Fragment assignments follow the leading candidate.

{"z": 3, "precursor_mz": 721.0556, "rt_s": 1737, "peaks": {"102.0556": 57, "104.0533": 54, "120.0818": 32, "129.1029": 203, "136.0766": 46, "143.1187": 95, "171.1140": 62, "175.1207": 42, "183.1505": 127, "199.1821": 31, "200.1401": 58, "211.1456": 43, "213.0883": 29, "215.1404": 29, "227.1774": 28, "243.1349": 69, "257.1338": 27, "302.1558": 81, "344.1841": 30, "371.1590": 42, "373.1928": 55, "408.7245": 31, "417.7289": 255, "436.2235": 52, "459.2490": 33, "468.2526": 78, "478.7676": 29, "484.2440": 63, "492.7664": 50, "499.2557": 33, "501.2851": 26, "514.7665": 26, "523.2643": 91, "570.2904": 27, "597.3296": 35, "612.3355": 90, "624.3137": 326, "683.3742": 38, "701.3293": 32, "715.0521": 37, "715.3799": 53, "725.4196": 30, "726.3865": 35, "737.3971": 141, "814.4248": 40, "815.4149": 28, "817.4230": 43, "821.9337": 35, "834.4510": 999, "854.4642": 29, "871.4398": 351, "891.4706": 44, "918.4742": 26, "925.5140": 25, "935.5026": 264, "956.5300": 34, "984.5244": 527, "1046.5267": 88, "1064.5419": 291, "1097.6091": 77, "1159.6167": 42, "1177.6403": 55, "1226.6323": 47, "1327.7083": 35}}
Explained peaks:
m/z 175.1207: y1
m/z 523.2643: y4
m/z 624.3137: y5
m/z 737.3971: y6
m/z 834.4510: y7
m/z 417.7289: y7(2+)
m/z 935.5026: y8
m/z 468.2526: y8(2+)
m/z 1064.5419: y9
m/z 1177.6403: y10
m/z 171.1140: b2
m/z 302.1558: b3
m/z 373.1928: b4
m/z 501.2851: b5
m/z 871.4398: b9
m/z 436.2235: b9(2+)
m/z 984.5244: b10
m/z 492.7664: b10(2+)
m/z 1097.6091: b11
m/z 1327.7083: b13
m/z 817.4230: y7-NH3
m/z 408.7245: y7-H2O(2+)
m/z 918.4742: y8-NH3
m/z 459.2490: y8-H2O(2+)
m/z 1046.5267: y9-H2O
m/z 1159.6167: y10-H2O
m/z 821.9337: y15-H2O(2+)
m/z 854.4642: b17-H2O(2+)
m/z 143.1187: a2
m/z 956.5300: a10
m/z 715.0521: prec-H2O(3+)
m/z 715.3799: prec-NH3(3+)
m/z 183.1505: int(PI-CO)
m/z 199.1821: int(II-CO)
m/z 200.1401: int(AK)
m/z 211.1456: int(PI)
m/z 215.1404: int(IT)
m/z 227.1774: int(II)
m/z 243.1349: int(EI)
m/z 344.1841: int(IET)
m/z 371.1590: int(PSGE)
m/z 484.2440: int(PSGEI)
m/z 597.3296: int(PSGEII)
m/z 102.0556: Imm-E
m/z 104.0533: Imm-M
m/z 120.0818: Imm-F
Putative IDs:
  GLMAKPSGEIIETPITSNFR [high, 99%]
Theoretical neutral mass: 2160.1249 Da | Precursor error: +9.3 ppm | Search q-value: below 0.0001 | Order not fixed by the main ion series: G1-L2, P6-E9, S17-F19

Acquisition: Recorded for this sample: material: cells; genotype: wild type; treatment: electron donor: ethanol; dose: 20 mM; medium: sulfate basal medium with cobalt and vitamin B12; time: mid-exponential phase. Digested with trypsin. For these measurements the instrument was Orbitrap Exploris 480 and fragmentation was done by HCD.